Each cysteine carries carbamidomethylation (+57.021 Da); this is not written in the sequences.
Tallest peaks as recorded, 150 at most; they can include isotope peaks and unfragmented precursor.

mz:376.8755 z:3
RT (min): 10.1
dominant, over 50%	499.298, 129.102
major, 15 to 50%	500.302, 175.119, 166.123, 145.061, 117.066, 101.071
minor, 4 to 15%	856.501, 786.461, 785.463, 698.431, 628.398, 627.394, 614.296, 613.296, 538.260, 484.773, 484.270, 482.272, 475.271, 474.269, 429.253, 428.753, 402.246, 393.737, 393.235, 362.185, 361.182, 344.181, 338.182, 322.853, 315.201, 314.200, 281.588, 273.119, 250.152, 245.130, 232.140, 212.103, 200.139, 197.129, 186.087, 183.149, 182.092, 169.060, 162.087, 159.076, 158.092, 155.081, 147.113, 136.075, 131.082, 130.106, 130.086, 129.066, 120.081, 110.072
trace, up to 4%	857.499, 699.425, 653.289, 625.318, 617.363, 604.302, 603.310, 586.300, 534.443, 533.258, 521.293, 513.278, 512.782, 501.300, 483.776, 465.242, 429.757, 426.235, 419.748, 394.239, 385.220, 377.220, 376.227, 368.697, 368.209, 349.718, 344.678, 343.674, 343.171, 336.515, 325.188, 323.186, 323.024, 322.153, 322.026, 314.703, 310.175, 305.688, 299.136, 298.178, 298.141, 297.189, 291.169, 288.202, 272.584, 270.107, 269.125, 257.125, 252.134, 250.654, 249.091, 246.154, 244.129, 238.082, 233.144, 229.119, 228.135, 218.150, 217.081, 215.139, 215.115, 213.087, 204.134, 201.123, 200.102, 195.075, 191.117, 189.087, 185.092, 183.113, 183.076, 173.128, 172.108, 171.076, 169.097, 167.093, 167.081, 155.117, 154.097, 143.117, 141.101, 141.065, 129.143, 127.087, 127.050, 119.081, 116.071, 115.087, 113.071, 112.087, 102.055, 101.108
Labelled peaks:
175.119,y1
288.202,y2
402.246,y3
499.298,y4
250.152,y4²⁺
627.394,y5
314.200,y5²⁺
698.431,y6
349.718,y6²⁺
785.463,y7
393.235,y7²⁺
856.501,y8
428.753,y8²⁺
521.293,y10²⁺
145.061,b2
273.119,b3
158.092,y1-NH3
385.220,y3-NH3
482.272,y4-NH3
305.688,y5-NH3²⁺
419.748,y8-H2O²⁺
483.776,y9-H2O²⁺
484.270,y9-NH3²⁺
512.782,y10-NH3²⁺
127.050,b2-H2O
613.296,b7-NH3
117.066,a2
131.082,AS-CO internal
141.065,AS-H2O internal
159.076,AS internal
172.108,QA-CO internal
186.087,GQ internal
200.102,QA internal
200.139,AK internal
212.103,PN internal
228.135,NL internal
257.125,GQA internal
297.189,AKP internal
325.188,PNL internal
101.071,immonium Q
101.108,immonium K
112.087,immonium R-NH3
250.654,y4²⁺+i
314.703,y5²⁺+i
393.737,y7²⁺+i
394.239,y7²⁺+2i
429.253,y8²⁺+i
429.757,y8²⁺+2i
484.773,y9-NH3²⁺+i
500.302,y4+i
628.398,y5+i
786.461,y7+i
857.499,y8+i
Call: SGQASAKPNLR (0.99)
Modified residues: none
Chemical formula: C46H81N17O16
Precursor mass error: -0.0 ppm
Share of listed intensity explained: 52%
Residues the ladder does not order: none

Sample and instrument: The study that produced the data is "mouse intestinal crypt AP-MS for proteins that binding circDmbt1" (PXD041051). Organism of origin: Mus musculus. The sample: material: intestinal crypt protein extract; treatment: control RNA probe pull-down; extract: biotin RNA probe pull-down eluate. The proteins underwent trypsin digestion. Peptides were fragmented with HCD and the spectra were recorded on Q Exactive.